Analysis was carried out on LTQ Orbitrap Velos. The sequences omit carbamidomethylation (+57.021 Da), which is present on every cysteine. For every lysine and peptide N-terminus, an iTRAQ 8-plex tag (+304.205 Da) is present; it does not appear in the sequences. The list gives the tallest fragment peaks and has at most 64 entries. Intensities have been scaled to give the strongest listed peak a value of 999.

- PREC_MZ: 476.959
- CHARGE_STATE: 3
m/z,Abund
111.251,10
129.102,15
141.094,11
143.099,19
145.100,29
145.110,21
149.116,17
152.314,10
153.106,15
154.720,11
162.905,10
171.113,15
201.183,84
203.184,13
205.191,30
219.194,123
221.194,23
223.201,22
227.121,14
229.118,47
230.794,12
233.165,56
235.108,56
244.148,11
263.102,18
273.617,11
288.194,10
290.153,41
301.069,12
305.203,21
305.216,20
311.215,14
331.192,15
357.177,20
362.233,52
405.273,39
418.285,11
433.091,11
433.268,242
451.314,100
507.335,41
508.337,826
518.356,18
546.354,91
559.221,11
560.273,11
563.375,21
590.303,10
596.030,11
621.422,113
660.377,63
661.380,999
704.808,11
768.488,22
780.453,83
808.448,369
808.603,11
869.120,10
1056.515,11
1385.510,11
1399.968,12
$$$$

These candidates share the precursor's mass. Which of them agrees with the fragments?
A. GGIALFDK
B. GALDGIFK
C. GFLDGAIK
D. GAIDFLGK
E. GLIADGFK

Option D. b and y ions that find a matching peak: 2 for A, 6 for B, 2 for C, 10 for D and 2 for E.

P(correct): 99%
Labelled peaks: 171.113 int(LG); 229.118 int(ID); 235.108 int(DF-CO); 263.102 int(DF); 305.216 cleaved tag; 311.215 y3(2+); 362.233 b1; 405.273 a2; 433.268 b2; 451.314 y1; 508.337 y2; 518.356 a3; 546.354 b3; 621.422 y3; 661.380 b4; 768.488 y4; 780.453 a5; 808.448 b5